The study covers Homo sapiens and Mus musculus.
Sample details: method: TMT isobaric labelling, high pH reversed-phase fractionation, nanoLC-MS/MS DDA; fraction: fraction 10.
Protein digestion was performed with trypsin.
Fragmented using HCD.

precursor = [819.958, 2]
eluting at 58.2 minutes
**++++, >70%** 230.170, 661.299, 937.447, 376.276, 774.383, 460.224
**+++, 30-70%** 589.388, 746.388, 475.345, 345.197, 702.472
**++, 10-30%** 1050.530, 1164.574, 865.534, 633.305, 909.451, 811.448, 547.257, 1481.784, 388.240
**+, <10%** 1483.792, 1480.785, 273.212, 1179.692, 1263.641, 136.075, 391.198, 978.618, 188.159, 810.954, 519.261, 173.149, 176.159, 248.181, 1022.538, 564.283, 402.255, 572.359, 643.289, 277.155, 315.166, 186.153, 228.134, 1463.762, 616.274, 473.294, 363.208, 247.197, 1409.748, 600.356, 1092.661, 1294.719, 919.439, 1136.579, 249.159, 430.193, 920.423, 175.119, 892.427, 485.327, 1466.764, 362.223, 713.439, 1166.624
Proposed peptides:
#1 [TMT6plex]-DDSNLYINVK[TMT6plex] (prob. 99%)
Modifications: a TMT 6/10/11-plex tag on the N-terminus and a TMT 6/10/11-plex tag on K10; Molecular formula: C67[13C]8H121N15[15N]2O23; Cleavages seen: 9 of 9; Precursor neutral mass: 1637.901 Da
Peak assignments:
y1: 376.276
y2: 475.345
y3: 589.388
y4: 702.472
y5: 865.534
y6: 978.618
y7: 1092.661
y8: 1179.692
y9: 1294.719
b1: 345.197
b2: 460.224
b3: 547.257
b4: 661.299
b5: 774.383
b6: 937.447
b7: 1050.530
b8: 1164.574
b9: 1263.641
y3-NH3: 572.359
b4-H2O: 643.289
b6-H2O: 919.439
b6-NH3: 920.423
a3: 519.261
a4: 633.305
a5: 746.388
a6: 909.451
a7: 1022.538
a8: 1136.579
parent-H2O++: 810.954
parent-NH3++: 811.448
int NL: 228.134
int LY-CO: 249.159
int LY: 277.155
int SNL: 315.166
int NLY: 391.198
int DSNL: 430.193
immonium Y: 136.075
cleaved tag: 230.170